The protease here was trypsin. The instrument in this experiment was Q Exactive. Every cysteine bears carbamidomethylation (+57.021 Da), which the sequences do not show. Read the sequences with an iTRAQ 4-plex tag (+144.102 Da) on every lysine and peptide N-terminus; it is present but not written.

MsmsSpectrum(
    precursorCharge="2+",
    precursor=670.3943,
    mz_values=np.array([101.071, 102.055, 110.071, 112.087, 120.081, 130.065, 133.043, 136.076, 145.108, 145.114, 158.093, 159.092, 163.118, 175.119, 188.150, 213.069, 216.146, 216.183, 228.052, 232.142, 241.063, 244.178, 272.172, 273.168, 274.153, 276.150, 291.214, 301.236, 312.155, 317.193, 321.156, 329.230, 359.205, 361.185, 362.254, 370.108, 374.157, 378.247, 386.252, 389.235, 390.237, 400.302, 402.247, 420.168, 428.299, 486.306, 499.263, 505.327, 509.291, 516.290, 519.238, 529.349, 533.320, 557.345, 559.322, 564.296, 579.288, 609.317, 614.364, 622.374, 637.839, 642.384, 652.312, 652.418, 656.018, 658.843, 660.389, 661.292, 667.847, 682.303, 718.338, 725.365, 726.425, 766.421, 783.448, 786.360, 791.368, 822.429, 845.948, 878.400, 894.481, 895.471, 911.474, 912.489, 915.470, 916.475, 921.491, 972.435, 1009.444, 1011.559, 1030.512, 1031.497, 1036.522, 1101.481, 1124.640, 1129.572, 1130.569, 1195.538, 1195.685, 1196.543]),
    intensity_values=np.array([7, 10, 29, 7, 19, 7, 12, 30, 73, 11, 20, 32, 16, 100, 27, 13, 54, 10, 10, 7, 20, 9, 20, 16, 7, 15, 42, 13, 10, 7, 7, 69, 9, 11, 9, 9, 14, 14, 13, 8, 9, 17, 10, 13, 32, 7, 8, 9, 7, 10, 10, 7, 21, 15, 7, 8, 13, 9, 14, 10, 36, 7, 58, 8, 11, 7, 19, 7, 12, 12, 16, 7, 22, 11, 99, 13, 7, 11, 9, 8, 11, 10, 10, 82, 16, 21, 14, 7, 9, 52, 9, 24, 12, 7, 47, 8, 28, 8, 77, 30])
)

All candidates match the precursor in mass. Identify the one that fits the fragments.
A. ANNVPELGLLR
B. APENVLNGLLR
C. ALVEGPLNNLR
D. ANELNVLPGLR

ALVEGPLNNLR (C).

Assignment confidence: confident
Assignments:
102.06	E immonium
112.09	R-NH3 immonium
145.11	intact tag
158.09	y1-NH3+
175.12	y1+
188.15	a1+
216.15	b1+
301.24	a2+
329.23	b2+
400.30	a3+
402.25	y3+
428.30	b3+
499.26	y4-NH3+
516.29	y4+
529.35	a4+
557.35	b4+
614.36	b5+
726.43	y6+
766.42	y7-NH3+
783.45	y7+
894.48	y8-H2O+
895.47	y8-NH3+
912.49	y8+
1011.56	y9+
1124.64	y10+